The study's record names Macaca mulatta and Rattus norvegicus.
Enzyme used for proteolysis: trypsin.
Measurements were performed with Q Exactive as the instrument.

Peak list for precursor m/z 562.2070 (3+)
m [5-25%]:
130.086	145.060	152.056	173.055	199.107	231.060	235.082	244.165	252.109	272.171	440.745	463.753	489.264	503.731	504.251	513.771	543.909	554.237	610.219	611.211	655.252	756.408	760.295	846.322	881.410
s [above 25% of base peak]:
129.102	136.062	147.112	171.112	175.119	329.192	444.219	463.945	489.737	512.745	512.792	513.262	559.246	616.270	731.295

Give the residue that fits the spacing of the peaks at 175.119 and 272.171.
Between the peaks lies a gap of 97.052, matching proline (P), for which the residue mass is 97.053.

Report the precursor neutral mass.
1683.599 Da, calculated as (m/z − 1.00728) × 3.

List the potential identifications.
NHGADDDGGDDGDDGPR [99%]

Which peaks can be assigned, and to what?
ion	m/z
y1	175.119
y2	272.171
y3	329.192
y4	444.219
y5	559.246
y6	616.270
y7	731.295
y8	846.322
b2	252.109
b6	610.219
b2-NH3	235.082